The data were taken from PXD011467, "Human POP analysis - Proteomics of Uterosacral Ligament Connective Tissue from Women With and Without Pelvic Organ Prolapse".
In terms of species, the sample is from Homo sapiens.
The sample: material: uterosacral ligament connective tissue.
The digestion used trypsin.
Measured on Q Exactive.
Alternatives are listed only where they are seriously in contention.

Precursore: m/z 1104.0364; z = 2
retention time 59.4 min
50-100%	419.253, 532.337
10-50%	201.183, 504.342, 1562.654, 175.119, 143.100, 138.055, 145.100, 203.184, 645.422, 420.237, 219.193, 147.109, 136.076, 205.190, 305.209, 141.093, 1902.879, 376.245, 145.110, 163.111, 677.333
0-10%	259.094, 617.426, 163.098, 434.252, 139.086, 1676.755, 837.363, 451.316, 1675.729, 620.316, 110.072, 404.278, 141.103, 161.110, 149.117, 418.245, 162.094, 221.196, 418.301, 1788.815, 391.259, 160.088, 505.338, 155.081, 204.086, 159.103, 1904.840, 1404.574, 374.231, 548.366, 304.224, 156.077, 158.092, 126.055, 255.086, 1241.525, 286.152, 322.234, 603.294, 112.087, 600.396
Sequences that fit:
#1 [iTRAQ8plex]-NLIGTYMC[Carbamidomethyl]IC[Carbamidomethyl]GPGYQR (secure)
Modified residues: an iTRAQ 8-plex tag on the N-terminus, carbamidomethylation on C8 and carbamidomethylation on C10
Formula: C88[13C]7H151N26[15N]O27S3
Error: -2.6 ppm
Matched intensity: 46%
Backbone bonds with an ion: 9 of 15
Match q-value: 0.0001
From protein: Fibrillin-1 (FBN1, P35555)
Organism: Homo sapiens
Order taken from the database: G4-T5, M7-I9, P12-Q15
Peak labels:
b1: 419.253
b2: 532.337
a2: 504.342
y13: 1562.654
y1: 175.119
b3: 645.422
imm. Y: 136.076
whole tag: 305.209
y6: 677.333
a3: 617.426
y7: 837.363
y14: 1675.729
y5: 620.316
y15: 1788.815
a1: 391.259
internal-GP: 155.081
y11: 1404.574
y1-NH3: 158.092
y10: 1241.525
y2-NH3: 286.152
y5-NH3: 603.294
imm. R-NH3: 112.087